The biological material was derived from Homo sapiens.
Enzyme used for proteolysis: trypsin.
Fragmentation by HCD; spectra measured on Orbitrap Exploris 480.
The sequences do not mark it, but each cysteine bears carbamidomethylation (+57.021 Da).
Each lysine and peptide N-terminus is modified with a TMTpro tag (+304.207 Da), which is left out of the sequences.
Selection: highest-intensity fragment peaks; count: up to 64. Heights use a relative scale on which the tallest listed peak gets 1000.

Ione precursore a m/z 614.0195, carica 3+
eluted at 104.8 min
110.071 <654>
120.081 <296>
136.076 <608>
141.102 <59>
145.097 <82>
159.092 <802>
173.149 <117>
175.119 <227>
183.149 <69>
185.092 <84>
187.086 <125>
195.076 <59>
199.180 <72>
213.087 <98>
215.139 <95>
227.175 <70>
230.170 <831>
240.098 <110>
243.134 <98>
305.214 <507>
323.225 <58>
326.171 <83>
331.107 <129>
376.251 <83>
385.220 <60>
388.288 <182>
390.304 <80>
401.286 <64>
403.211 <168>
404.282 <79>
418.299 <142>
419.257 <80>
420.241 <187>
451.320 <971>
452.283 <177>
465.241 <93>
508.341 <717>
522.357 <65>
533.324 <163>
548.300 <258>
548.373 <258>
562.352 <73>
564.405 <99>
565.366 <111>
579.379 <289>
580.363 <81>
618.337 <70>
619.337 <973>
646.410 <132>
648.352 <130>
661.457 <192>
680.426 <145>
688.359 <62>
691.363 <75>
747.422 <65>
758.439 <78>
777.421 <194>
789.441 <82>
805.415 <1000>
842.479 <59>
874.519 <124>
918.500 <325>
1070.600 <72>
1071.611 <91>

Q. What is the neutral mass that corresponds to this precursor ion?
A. (m/z − 1.00728) × 3 = 1839.037 Da.

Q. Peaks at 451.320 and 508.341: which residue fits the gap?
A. The two peaks differ by 57.021; this matches glycine (G), residue mass 57.021.

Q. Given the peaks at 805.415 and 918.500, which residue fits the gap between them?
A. Gap: 113.085 | Match: leucine or isoleucine (L/I) | Residue mass: 113.084

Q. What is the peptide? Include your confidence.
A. NEAWILETAGK, probability 0.99

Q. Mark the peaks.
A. 451.320 -> y1 | 508.341 -> y2 | 579.379 -> y3 | 680.426 -> y4 | 419.257 -> b1 | 548.300 -> b2 | 619.337 -> b3 | 805.415 -> b4 | 918.500 -> b5 | 562.352 -> y3-NH3 | 777.421 -> a4 | 199.180 -> internal IL-CO | 215.139 -> internal LE-CO | 227.175 -> internal IL | 243.134 -> internal LE | 159.092 -> immonium W | 305.214 -> cleaved tag

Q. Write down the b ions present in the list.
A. b1, b2, b3, b4 and b5.

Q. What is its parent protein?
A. Secernin-3 (SCRN3, Q0VDG4), residues 162 to 172.

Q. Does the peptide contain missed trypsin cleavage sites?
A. No missed sites.